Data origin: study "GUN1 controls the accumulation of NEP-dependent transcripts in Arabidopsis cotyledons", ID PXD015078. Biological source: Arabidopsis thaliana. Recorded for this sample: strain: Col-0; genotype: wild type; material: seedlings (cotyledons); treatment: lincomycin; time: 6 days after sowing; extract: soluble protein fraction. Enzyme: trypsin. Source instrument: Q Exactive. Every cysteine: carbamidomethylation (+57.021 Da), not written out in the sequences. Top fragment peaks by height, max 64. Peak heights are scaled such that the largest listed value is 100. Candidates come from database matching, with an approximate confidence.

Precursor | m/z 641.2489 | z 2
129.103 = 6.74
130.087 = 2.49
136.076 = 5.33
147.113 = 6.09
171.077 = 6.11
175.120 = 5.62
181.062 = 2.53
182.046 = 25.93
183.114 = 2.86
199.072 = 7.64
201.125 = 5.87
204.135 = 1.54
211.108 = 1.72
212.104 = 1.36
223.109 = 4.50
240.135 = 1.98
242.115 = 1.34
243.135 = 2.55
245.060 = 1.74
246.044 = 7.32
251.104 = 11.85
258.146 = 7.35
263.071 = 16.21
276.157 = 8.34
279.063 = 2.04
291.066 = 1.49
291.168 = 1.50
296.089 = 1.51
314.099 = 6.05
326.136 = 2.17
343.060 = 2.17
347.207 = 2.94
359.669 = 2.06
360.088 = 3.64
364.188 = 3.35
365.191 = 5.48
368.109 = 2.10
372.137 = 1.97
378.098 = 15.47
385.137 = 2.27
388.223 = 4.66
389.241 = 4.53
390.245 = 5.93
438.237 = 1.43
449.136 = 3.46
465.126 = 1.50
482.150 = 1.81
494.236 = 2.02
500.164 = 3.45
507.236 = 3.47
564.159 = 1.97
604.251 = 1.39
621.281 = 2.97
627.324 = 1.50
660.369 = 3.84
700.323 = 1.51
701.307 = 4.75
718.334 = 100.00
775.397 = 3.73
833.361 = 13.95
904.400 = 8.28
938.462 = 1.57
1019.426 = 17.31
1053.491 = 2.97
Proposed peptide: DM(+15.99)DADPNCATR
Posterior probability: 99%
Could also be: none found
Molecular formula: C47H76N16O22S2
Precursor mass error: +5.5 ppm
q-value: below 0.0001
Neutral mass: 1280.483 Da
Order not fixed by the main ion series: D1-M2, A9-T10
Matched peaks: 718.334 is y6+, 1019.426 is y9+, 263.071 is b2+, 378.098 is b3+, 833.361 is y7+, 904.400 is y8+, 199.072 is b2-CH4SO+, 314.099 is b3-CH4SO+, 175.120 is y1+, 701.307 is y6-NH3+, 360.088 is b3-H2O+, 507.236 is y4+, 449.136 is b4+, 500.164 is b5-CH4SO+, 621.281 is y5+, 347.207 is y3+, 385.137 is b4-CH4SO+, 359.669 is y6++, 564.159 is b5+, 372.137 is int. PNC, 245.060 is b2-H2O+, 700.323 is y6-H2O+, 604.251 is y5-NH3+, 212.104 is int. PN